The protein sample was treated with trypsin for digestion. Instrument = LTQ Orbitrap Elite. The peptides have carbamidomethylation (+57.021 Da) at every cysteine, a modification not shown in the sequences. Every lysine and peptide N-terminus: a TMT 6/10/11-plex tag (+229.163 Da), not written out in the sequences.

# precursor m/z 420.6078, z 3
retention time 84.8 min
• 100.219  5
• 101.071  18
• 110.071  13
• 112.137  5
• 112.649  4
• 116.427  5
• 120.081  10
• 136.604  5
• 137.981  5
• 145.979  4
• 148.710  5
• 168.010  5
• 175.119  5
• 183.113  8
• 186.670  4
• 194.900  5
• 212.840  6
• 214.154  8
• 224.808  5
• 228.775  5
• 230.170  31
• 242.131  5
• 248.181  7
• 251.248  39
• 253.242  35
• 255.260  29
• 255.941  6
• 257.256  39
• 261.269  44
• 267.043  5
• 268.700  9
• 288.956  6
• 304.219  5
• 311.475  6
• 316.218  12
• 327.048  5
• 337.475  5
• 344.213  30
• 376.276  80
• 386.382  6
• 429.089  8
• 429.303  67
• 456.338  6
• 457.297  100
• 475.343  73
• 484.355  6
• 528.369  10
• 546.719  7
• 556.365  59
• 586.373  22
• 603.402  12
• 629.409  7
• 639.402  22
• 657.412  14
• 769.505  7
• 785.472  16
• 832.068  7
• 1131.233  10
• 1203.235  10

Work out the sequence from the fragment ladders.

The precursor ion at m/z 420.6078 carries charge 3+, so its neutral mass is 1258.802 Da.

y ladder as read from the C-terminus, with water plus a proton (19.018) as the base:
y1 376.276: +357.258 = K(+229.16)
y2 475.343: +99.067 = V
y3 603.402: +128.059 = Q
Step from the final y ion to the whole peptide (MH+): 656.41 = a gap, left open

The b ions, taken from the N-terminus, build up from a proton (1.007):
b? 344.213: +343.206 = a mass that would fit N, or G + G, after taking off the terminal +229.16
b? 457.297: +113.084 = L/I
b? 556.365: +99.068 = V
b? 657.412: +101.047 = T
b? 785.472: +128.060 = Q
Gap from the last b ion to MH+ - H2O: 456.33 = perhaps K(+229.16) + V (order unknown)

What the steps support is [343.206 Da]LVTQVK; they leave the rest open. Mass does not tell L from I, so L stands for either.

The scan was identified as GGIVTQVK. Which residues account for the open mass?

(tmt)-GG weighs 343.206, for the gap of 343.206.
Peptide mass: 1258.801 Da (calculated).

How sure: 99%
Labelled peaks: 457.297 (b3) | 376.276 (y1) | 475.343 (y2) | 429.303 (a3) | 556.365 (b4) | 230.170 (cleaved tag) | 344.213 (b2) | 639.402 (b5-H2O) | 586.373 (y3-NH3) | 101.071 (Q immonium) | 785.472 (b6) | 657.412 (b5) | 603.402 (y3) | 316.218 (a2) | 528.369 (a4)